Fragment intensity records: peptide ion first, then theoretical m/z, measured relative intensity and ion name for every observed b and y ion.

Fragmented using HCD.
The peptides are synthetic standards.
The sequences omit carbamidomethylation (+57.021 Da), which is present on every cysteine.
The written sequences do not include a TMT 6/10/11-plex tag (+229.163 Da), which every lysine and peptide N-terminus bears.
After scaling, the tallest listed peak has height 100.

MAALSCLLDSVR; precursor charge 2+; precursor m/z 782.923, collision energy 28
```
* (175.119, 20.0) y1
* (274.187, 3.0) y2
* (361.219, 100.0) y3
* (432.248, 16.0) b2
* (476.246, 4.0) y4
* (503.285, 18.0) b3
* (589.330, 2.0) y5
* (616.369, 15.0) b4
* (702.414, 2.0) y6
* (703.401, 7.0) b5
* (862.445, 4.0) y7
* (863.432, 8.0) b6
* (949.477, 12.0) y8
* (976.516, 8.0) b7
* (1062.561, 9.0) y9
* (1089.600, 5.0) b8
* (1133.598, 10.0) y10
* (1204.627, 48.0) b9
* (1390.727, 3.0) b11
```

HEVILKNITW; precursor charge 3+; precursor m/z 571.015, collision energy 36
```
* (205.097, 22.0) y1
* (248.639, 9.0) b2²⁺
* (298.174, 24.0) b3²⁺
* (306.145, 22.0) y2
* (354.716, 12.0) b4²⁺
* (367.229, 17.0) b1
* (496.272, 49.0) b2
* (589.887, 42.0) b6²⁺
* (595.340, 68.0) b3
* (646.908, 100.0) b7²⁺
* (703.450, 16.0) b8²⁺
* (708.424, 33.0) b4
* (753.974, 6.0) b9²⁺
* (821.508, 5.0) b5
* (890.530, 7.0) y5
* (1003.614, 9.0) y6
```

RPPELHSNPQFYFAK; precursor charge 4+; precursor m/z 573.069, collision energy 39
```
* (320.526, 5.0) b6³⁺
* (349.536, 3.0) b7³⁺
* (355.213, 5.0) b4²⁺
* (376.276, 35.0) y1
* (386.271, 7.0) b1
* (387.551, 25.0) b8³⁺
* (411.755, 4.0) b5²⁺
* (419.902, 21.0) b9³⁺
* (447.313, 54.0) y2
* (462.588, 9.0) b10³⁺
* (480.285, 25.0) b6²⁺
* (511.611, 3.0) b11³⁺
* (523.801, 18.0) b7²⁺
* (580.822, 100.0) b8²⁺
* (594.381, 44.0) y3
* (629.349, 7.0) b9²⁺
* (693.378, 25.0) b10²⁺
* (709.419, 3.0) b4
* (757.445, 18.0) y4
* (766.912, 3.0) b11²⁺
* (822.503, 2.0) b5
* (904.513, 9.0) y5
* (1160.637, 1.0) b8
```

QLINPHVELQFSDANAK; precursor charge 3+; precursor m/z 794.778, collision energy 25
```
* (376.276, 20.0) y1
* (447.313, 13.3) y2
* (466.779, 73.3) b6²⁺
* (516.314, 60.0) b7²⁺
* (561.356, 26.7) y3
* (580.835, 100.0) b8²⁺
* (584.397, 6.7) b3
* (632.393, 26.7) y4
* (637.377, 80.0) b9²⁺
* (698.440, 33.3) b4
* (701.406, 100.0) b10²⁺
* (747.420, 26.7) y5
* (774.940, 53.3) b11²⁺
* (818.456, 13.3) b12²⁺
* (834.452, 60.0) y6
* (842.946, 6.7) y13²⁺
* (875.970, 26.7) b13²⁺
* (911.488, 13.3) b14²⁺
* (932.552, 6.7) b6
* (968.510, 6.7) b15²⁺
* (981.520, 40.0) y7
* (1004.029, 6.7) b16²⁺
* (1109.579, 20.0) y8
* (1222.663, 6.7) y9
* (1351.706, 13.3) y10
```

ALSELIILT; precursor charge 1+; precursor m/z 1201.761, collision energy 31
```
* (301.207, 10.0) b1
* (414.291, 11.0) b2
* (501.323, 10.0) b3
* (630.366, 51.0) b4
* (743.450, 81.0) b5
* (856.534, 100.0) b6
* (969.618, 68.0) b7
* (1082.702, 28.0) b8
```

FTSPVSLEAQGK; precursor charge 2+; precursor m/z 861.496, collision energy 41
```
* (376.276, 51.0) y1
* (377.239, 100.0) b1
* (433.297, 68.0) y2
* (478.286, 73.0) b2
* (561.356, 33.0) y3
* (565.318, 85.0) b3
* (632.393, 56.0) y4
* (662.371, 4.0) b4
* (761.440, 64.0) b5
* (848.472, 41.0) b6
* (874.520, 16.0) y6
* (961.556, 46.0) b7
* (1060.620, 6.0) y8
* (1090.598, 30.0) b8
* (1157.673, 24.0) y9
* (1161.635, 10.0) b9
* (1244.705, 10.0) y10
* (1289.694, 3.0) b10
* (1345.752, 9.0) y11
```

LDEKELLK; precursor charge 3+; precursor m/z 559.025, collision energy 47
```
* (343.254, 37.0) b1
* (376.276, 87.0) y1
* (458.281, 100.0) b2
* (472.794, 8.0) b4²⁺
* (489.360, 41.0) y2
* (537.316, 32.0) b5²⁺
* (544.876, 7.0) y5²⁺
* (587.324, 24.0) b3
* (593.858, 10.0) b6²⁺
* (602.444, 27.0) y3
* (609.397, 13.0) y6²⁺
* (650.400, 2.0) b7²⁺
* (666.911, 7.0) y7²⁺
* (731.486, 15.0) y4
* (944.582, 2.0) b4
* (1073.624, 3.0) b5
```

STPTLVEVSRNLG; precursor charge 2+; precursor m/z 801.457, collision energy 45
```
* (317.202, 100.0) b1
* (418.250, 54.0) b2
* (459.267, 13.0) y4
* (546.299, 15.0) y5
* (616.350, 55.0) b4
* (645.368, 27.0) y6
* (729.434, 69.0) b5
* (774.410, 6.0) y7
* (828.503, 14.0) b6
* (873.479, 11.0) y8
* (957.545, 21.0) b7
* (986.563, 7.0) y9
* (1184.663, 16.0) y11
* (1285.711, 5.0) y12
```

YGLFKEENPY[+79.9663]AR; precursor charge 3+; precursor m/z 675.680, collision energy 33
```
* (175.119, 97.0) y1
* (246.156, 10.0) y2
* (293.623, 3.0) y4²⁺
* (393.234, 36.0) b1
* (450.255, 16.0) b2
* (489.186, 5.0) y3
* (534.336, 30.0) b5²⁺
* (563.339, 20.0) b3
* (586.238, 67.0) y4
* (598.858, 41.0) b6²⁺
* (658.316, 12.0) y8²⁺
* (663.379, 79.0) b7²⁺
* (700.281, 37.0) y5
* (710.407, 9.0) b4
* (720.400, 100.0) b8²⁺
* (731.850, 11.0) y9²⁺
* (768.927, 4.0) b9²⁺
* (788.392, 4.0) y10²⁺
* (816.903, 19.0) y11²⁺
* (829.324, 7.0) y6
* (890.442, 14.0) b10²⁺
* (925.960, 38.0) b11²⁺
* (958.367, 5.0) y7
```

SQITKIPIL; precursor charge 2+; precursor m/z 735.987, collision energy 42
```
* (245.186, 3.0) y2
* (317.202, 18.0) b1
* (342.239, 7.0) y3
* (445.261, 30.0) b2
* (455.323, 1.0) y4
* (508.829, 100.0) b5²⁺
* (558.345, 20.0) b3
* (565.371, 47.0) b6²⁺
* (613.897, 5.0) b7²⁺
* (659.393, 16.0) b4
* (670.439, 6.0) b8²⁺
* (812.581, 1.0) y5
* (913.628, 2.0) y6
* (1016.650, 4.0) b5
* (1129.734, 1.0) b6
```